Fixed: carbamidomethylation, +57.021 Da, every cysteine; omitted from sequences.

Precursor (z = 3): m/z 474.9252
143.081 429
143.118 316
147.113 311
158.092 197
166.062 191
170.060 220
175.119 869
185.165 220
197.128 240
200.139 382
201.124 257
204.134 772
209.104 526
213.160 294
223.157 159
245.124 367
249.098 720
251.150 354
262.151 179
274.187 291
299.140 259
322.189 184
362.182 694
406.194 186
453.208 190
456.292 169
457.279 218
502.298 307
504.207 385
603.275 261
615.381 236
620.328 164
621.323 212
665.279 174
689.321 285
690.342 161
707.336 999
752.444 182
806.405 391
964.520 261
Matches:
1. AHLHPDHLVEVR: high
Mods: none
Formula: C63H99N21O17
Calculated monoisotopic mass: 1421.7528 Da
Bonds covered: 8 of 11
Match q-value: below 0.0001
Protein: Oxysterol-binding protein (Osbpl11, A6IRL8)
Location: 221-232
Organism: Rattus norvegicus
Observed mass: 1421.754 Da
Residues whose order the peaks leave open: A1-H2, P5-D6, V9-E10
Ion assignments: 158.092: y1-17, 175.119: y1, 209.104: b2, 274.187: y2, 322.189: b3, 502.298: y4, 615.381: y5, 752.444: y6, 964.520: y8

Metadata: Organism(s): Rattus norvegicus. Conditions of this sample: strain: Sprague-Dawley; material: liver; treatment: disulfiram; dose: 100 mg/kg body weight; medium: standard diet; time: 12 weeks. Protease for the digest: trypsin. Setup: Q Exactive, HCD.